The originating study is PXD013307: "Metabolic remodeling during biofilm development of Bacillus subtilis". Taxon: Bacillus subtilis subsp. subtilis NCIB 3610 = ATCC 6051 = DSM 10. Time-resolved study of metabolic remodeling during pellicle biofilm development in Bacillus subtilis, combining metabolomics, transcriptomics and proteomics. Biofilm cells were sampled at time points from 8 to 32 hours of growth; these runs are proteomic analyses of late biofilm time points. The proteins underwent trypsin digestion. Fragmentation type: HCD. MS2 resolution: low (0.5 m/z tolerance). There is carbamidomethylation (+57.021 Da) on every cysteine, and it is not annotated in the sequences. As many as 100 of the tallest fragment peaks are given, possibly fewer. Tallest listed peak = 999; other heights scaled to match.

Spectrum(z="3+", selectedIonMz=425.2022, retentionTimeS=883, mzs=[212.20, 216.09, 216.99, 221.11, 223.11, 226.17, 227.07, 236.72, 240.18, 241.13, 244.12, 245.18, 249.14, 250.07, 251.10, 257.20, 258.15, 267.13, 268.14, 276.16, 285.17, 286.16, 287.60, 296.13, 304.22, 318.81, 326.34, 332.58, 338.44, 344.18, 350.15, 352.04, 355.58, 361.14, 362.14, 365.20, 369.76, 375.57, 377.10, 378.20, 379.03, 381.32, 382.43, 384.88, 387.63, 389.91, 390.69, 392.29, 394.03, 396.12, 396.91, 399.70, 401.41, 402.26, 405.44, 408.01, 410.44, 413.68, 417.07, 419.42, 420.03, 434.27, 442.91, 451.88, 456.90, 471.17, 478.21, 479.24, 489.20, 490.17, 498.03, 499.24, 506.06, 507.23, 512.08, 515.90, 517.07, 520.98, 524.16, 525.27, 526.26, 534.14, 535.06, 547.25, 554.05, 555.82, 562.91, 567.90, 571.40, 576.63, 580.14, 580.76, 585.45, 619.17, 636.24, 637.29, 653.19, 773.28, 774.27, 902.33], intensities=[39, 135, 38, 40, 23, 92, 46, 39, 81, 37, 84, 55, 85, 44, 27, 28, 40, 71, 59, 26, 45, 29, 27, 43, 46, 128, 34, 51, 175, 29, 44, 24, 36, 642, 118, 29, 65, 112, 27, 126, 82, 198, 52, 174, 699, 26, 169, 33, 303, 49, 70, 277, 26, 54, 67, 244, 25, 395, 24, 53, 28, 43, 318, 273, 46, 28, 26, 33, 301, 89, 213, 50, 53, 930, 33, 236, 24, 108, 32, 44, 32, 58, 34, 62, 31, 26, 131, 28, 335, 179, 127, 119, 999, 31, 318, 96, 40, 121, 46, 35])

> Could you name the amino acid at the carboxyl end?
R, that is, arginine.

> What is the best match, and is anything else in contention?
NEQEHFKGER (high)

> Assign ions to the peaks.
304.22 (y2), 361.14 (y3), 489.20 (y4), 636.24 (y5), 318.81 (y5²⁺), 773.28 (y6), 902.33 (y7), 451.88 (y7²⁺), 515.90 (y8²⁺), 580.14 (y9²⁺), 244.12 (b2), 378.20 (y6-H2O²⁺), 226.17 (b2-H2O), 216.09 (a2), 387.63 (y6²⁺ or y9³⁺), 362.14 (y3 isotope), 490.17 (y4 isotope), 637.29 (y5 isotope), 774.27 (y6 isotope)

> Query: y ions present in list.
y2, y3, y4, y5, y6, y7, y8 and y9.

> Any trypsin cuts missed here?
1 missed, following K7.